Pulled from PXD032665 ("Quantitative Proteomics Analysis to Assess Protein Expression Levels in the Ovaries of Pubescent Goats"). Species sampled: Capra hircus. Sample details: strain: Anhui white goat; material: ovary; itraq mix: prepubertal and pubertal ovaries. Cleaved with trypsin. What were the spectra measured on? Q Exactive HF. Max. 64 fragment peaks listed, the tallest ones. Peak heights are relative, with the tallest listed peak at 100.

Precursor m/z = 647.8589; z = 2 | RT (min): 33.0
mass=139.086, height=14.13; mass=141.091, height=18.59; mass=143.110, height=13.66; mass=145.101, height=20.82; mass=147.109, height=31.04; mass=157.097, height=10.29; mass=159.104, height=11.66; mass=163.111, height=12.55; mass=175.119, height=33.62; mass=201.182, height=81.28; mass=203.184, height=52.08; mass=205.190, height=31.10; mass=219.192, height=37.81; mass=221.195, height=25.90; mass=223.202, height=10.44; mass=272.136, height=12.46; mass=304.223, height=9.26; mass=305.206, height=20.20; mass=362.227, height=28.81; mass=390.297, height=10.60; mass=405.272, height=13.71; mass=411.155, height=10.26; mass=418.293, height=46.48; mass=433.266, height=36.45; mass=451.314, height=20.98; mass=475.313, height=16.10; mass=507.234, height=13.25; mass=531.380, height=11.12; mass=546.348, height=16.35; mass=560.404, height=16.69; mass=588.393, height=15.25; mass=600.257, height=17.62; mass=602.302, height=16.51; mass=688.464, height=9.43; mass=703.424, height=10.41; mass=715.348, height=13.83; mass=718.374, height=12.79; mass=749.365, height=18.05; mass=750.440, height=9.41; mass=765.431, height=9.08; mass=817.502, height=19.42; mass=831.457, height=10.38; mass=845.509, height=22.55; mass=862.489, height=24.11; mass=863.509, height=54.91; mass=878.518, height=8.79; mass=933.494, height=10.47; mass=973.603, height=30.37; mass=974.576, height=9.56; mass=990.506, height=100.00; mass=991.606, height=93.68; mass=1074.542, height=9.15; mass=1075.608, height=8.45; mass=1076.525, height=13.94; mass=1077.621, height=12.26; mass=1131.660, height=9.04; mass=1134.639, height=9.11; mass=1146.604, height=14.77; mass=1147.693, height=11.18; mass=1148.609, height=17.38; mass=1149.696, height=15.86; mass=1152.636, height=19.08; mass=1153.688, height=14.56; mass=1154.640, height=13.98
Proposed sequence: (+304.21)-GALFGANANR
Certainty: probable
Competing matches: none
Modifications: an iTRAQ 8-plex tag on the N-terminus | Calculated mass: 1293.7096 Da | Precursor error: -4.9 ppm | Share of listed intensity explained: 14% | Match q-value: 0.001 | Measured neutral mass: 1293.703 Da | Residues whose order the peaks leave open: A6-N9
Ions assigned:
mass=139.086, height=14.13 (n/a); mass=141.091, height=18.59 (n/a); mass=143.110, height=13.66 (n/a); mass=145.101, height=20.82 (n/a); mass=147.109, height=31.04 (n/a); mass=157.097, height=10.29 (n/a); mass=159.104, height=11.66 (n/a); mass=163.111, height=12.55 (n/a); mass=175.119, height=33.62 (y1+); mass=201.182, height=81.28 (n/a); mass=203.184, height=52.08 (n/a); mass=205.190, height=31.10 (n/a); mass=219.192, height=37.81 (n/a); mass=221.195, height=25.90 (n/a); mass=223.202, height=10.44 (n/a); mass=272.136, height=12.46 (y2-NH3+); mass=304.223, height=9.26 (n/a); mass=305.206, height=20.20 (n/a); mass=362.227, height=28.81 (b1+); mass=390.297, height=10.60 (n/a); mass=405.272, height=13.71 (a2+); mass=411.155, height=10.26 (n/a); mass=418.293, height=46.48 (n/a); mass=433.266, height=36.45 (b2+); mass=451.314, height=20.98 (n/a); mass=475.313, height=16.10 (n/a); mass=507.234, height=13.25 (n/a); mass=531.380, height=11.12 (n/a); mass=546.348, height=16.35 (b3+); mass=560.404, height=16.69 (n/a); mass=588.393, height=15.25 (n/a); mass=600.257, height=17.62 (n/a); mass=602.302, height=16.51 (y6+); mass=688.464, height=9.43 (n/a); mass=703.424, height=10.41 (n/a); mass=715.348, height=13.83 (n/a); mass=718.374, height=12.79 (n/a); mass=749.365, height=18.05 (y7+); mass=750.440, height=9.41 (b5+); mass=765.431, height=9.08 (n/a); mass=817.502, height=19.42 (n/a); mass=831.457, height=10.38 (n/a); mass=845.509, height=22.55 (n/a); mass=862.489, height=24.11 (n/a); mass=863.509, height=54.91 (n/a); mass=878.518, height=8.79 (n/a); mass=933.494, height=10.47 (y9+); mass=973.603, height=30.37 (n/a); mass=974.576, height=9.56 (n/a); mass=990.506, height=100.00 (n/a); mass=991.606, height=93.68 (n/a); mass=1074.542, height=9.15 (n/a); mass=1075.608, height=8.45 (n/a); mass=1076.525, height=13.94 (n/a); mass=1077.621, height=12.26 (n/a); mass=1131.660, height=9.04 (n/a); mass=1134.639, height=9.11 (n/a); mass=1146.604, height=14.77 (n/a); mass=1147.693, height=11.18 (n/a); mass=1148.609, height=17.38 (n/a); mass=1149.696, height=15.86 (n/a); mass=1152.636, height=19.08 (n/a); mass=1153.688, height=14.56 (n/a); mass=1154.640, height=13.98 (n/a)